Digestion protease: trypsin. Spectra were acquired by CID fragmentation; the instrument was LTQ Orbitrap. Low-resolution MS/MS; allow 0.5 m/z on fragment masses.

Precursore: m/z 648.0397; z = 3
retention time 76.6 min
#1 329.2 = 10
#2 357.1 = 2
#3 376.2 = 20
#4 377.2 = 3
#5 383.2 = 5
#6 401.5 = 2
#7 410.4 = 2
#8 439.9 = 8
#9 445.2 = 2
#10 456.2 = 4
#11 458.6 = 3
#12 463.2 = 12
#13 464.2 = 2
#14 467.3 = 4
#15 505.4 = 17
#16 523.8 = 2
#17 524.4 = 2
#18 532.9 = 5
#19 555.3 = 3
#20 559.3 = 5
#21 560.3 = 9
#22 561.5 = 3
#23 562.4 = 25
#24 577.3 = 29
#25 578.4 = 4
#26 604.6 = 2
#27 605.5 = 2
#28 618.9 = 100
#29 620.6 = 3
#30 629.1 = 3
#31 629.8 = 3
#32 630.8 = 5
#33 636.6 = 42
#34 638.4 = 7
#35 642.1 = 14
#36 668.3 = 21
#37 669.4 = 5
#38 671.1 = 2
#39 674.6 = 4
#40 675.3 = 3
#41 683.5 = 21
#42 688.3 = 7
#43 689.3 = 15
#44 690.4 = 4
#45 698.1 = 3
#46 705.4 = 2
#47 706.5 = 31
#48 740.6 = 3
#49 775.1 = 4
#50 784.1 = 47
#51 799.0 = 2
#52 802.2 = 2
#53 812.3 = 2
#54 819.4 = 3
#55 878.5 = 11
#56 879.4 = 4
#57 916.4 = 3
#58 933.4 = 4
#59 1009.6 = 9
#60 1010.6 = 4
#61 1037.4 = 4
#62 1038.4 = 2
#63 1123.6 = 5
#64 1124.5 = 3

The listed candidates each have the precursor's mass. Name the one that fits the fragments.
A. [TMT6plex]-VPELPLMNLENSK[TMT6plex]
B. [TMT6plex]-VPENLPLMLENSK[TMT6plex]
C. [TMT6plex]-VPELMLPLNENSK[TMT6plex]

Select A ([TMT6plex]-VPELPLMNLENSK[TMT6plex]).

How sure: confident
Peak identities:
329.2 → b1
376.2 → y1
377.2 → y1 iso1
439.9 → b6²⁺
445.2 → y2-H2O
463.2 → y2
464.2 → y2 iso1
467.3 → y6²⁺
505.4 → b7²⁺
532.9 → y7²⁺
555.3 → b3
559.3 → y3-H2O
560.3 → y3-NH3
562.4 → b8²⁺
577.3 → y3
578.4 → y3 iso1
618.9 → b9²⁺
642.1 → prec-H2O³⁺
668.3 → b4
669.4 → b4 iso1
683.5 → b10²⁺
689.3 → y4-NH3
690.4 → y4-NH3 iso1
706.5 → y4
784.1 → b12²⁺
819.4 → y5
878.5 → b6
879.4 → b6 iso1
916.4 → y6-NH3
933.4 → y6
1009.6 → b7
1010.6 → b7 iso1
1123.6 → b8
1124.5 → b8 iso1